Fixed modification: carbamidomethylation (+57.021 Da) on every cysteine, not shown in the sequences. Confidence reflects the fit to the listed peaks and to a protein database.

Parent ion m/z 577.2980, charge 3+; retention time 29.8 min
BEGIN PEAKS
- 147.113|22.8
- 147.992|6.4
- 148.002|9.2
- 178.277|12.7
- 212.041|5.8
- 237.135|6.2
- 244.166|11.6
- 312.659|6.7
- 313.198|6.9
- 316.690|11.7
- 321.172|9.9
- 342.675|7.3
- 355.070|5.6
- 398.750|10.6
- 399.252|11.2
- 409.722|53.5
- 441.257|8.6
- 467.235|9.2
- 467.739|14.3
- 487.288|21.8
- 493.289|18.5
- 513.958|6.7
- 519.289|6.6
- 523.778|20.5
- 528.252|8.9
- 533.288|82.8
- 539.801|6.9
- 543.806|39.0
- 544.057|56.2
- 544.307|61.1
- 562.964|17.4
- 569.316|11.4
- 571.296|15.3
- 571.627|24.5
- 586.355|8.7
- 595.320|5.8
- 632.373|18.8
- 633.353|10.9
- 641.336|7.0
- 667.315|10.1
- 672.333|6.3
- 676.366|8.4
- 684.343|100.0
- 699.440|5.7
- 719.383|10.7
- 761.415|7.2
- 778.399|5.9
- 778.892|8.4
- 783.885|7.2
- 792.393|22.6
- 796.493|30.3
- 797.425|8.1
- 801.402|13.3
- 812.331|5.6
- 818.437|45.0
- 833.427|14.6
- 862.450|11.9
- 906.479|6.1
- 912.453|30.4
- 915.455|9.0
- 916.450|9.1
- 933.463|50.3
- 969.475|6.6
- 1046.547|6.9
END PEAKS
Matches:
#1 [Carbamyl]-LRQQDLDGELRSEK (moderate, 80%)
Observed mass: 1728.872 Da
What each peak is: 147.113 y1; 313.198 b2; 316.690 y5(2+); 342.675 b5(2+); 409.722 y7(2+); 441.257 b3; 467.235 y8(2+); 519.289 y4; 523.778 y9(2+); 528.252 int RQQD; 569.316 b4; 571.296 parent-H2O(3+); 571.627 parent-NH3(3+); 632.373 y5; 667.315 b5-NH3; 684.343 b5; 761.415 y6; 778.399 y13-H2O(2+); 778.892 y13-NH3(2+); 783.885 b13-NH3(2+); 792.393 b13(2+); 797.425 b6; 818.437 y7; 912.453 b7; 915.455 y8-H2O; 916.450 y8-H2O+i; 933.463 y8; 969.475 b8; 1046.547 y9

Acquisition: Species listed for the study: Homo sapiens and Mus musculus. Digestion was done with trypsin. MS/MS on Orbitrap Fusion Lumos, fragmentation by HCD.